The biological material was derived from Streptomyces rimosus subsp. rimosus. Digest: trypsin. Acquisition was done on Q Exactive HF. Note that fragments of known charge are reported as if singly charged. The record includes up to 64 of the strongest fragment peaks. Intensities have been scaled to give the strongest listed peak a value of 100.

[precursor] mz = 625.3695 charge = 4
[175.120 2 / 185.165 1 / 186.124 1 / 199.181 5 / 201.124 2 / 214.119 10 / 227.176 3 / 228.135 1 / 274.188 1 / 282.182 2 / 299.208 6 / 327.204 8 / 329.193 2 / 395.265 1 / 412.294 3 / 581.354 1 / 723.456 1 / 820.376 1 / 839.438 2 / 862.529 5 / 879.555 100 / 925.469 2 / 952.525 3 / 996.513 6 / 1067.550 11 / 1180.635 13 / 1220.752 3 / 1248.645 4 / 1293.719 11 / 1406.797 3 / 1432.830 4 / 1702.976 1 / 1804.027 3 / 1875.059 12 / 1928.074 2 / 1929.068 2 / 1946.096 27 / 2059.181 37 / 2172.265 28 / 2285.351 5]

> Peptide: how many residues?
It contains 24 residues.

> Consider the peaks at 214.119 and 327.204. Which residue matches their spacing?
Measured gap 113.085 versus residue mass 113.084: a match to leucine or isoleucine (L/I).

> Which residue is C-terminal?
Arginine [R].

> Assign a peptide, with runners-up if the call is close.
{"GGVILIAATNRPDILDPALLRPGR": "near certain"}

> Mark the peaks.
{"175.120": "y1", "186.124": "a3", "199.181": "int IL-CO", "214.119": "b3", "227.176": "int IL", "282.182": "int PAL", "299.208": "a4", "327.204": "b4", "329.193": "y3", "395.265": "int PALL", "581.354": "y5-NH3", "862.529": "y8-NH3", "879.555": "y8", "1220.752": "y11", "1432.830": "y13", "1702.976": "y15", "1804.027": "y16", "1875.059": "y17", "1928.074": "y18-H2O", "1929.068": "y18-NH3", "1946.096": "y18", "2059.181": "y19", "2172.265": "y20", "2285.351": "y21"}